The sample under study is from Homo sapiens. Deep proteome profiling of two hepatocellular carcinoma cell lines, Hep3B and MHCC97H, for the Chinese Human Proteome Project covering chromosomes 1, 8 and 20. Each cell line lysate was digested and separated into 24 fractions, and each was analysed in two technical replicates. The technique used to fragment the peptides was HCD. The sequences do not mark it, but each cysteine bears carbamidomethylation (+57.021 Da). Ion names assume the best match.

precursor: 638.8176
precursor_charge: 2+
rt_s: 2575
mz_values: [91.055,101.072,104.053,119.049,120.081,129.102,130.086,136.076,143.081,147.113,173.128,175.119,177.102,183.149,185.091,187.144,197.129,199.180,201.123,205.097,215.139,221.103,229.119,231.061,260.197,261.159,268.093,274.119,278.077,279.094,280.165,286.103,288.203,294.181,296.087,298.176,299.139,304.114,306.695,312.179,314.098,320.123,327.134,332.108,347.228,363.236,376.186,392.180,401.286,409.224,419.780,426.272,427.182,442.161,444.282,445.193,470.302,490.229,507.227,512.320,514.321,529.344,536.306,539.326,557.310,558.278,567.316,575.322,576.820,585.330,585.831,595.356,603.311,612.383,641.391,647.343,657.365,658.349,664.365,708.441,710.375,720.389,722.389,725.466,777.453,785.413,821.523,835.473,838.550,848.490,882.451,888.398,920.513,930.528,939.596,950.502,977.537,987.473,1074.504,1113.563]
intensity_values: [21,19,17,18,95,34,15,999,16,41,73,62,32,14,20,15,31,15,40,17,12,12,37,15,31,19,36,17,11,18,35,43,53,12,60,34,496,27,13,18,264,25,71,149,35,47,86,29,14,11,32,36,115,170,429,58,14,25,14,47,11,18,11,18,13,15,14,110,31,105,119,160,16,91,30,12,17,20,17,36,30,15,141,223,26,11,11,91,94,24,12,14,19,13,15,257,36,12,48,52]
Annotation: 147.113 = y(1) +K, 260.197 = y(2) +L, 347.228 = y(3) +S, 444.282 = y(4) +P, 575.322 = y(5) +M, 722.389 = y(6) +F, 835.473 = y(7) +L, 950.502 = y(8) +D, 1113.563 = y(9) +Y, 327.134 = b(2) +YY, 442.161 = b(3) +D, 129.102 = y(1)-H2O, 130.086 = y(1)-NH3, 426.272 = y(4)-H2O, 557.310 = y(5)-H2O, 299.139 = a(2), 173.128 = int SL-CO, 185.091 = int PS, 201.123 = int SL, 229.119 = int DL, 261.159 = int LF, 280.165 = int PSL-H2O, 298.176 = int PSL, 376.186 = int DLF, 392.180 = int YDL, 507.227 = int DLFM, 104.053 = immonium M, 120.081 = immonium F, 136.076 = immonium Y
Call: YYDLFMPSLK
Match probability: 80%
Alternatives: YYDIFMPSLK, probability 20%
The sequence fits with Ile and with Leu.